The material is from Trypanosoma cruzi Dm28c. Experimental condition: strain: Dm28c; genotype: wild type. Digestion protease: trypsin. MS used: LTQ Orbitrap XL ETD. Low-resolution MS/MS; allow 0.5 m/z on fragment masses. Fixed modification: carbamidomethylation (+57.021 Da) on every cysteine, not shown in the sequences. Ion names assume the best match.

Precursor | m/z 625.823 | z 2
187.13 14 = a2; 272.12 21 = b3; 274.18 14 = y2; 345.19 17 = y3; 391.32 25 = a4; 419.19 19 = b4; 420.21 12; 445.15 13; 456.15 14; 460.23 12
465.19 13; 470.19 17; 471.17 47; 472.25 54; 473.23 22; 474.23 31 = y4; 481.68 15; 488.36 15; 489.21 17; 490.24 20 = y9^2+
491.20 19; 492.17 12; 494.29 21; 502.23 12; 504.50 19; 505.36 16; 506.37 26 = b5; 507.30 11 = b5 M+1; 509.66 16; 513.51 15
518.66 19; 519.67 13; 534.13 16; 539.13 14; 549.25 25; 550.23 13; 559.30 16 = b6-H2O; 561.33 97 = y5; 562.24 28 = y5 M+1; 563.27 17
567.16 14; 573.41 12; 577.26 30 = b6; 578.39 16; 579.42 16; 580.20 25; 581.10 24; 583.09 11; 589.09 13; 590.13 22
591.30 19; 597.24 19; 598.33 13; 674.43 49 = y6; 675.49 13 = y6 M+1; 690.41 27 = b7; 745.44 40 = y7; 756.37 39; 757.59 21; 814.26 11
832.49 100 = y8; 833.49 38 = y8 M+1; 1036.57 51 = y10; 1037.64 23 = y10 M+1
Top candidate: DVGFSAISEAVR (high)
Modified residues: none
Chemical formula: C54H87N15O19
Calculated mass: 1249.6303 Da
Backbone bonds with an ion: 9 of 11
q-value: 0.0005
Protein match: Leucine-rich repeat protein (TCDM_06270, V5BCB6)
Organism: Trypanosoma cruzi
Measured neutral mass: 1249.631 Da
Residues whose order the peaks leave open: D1-V2, V11-R12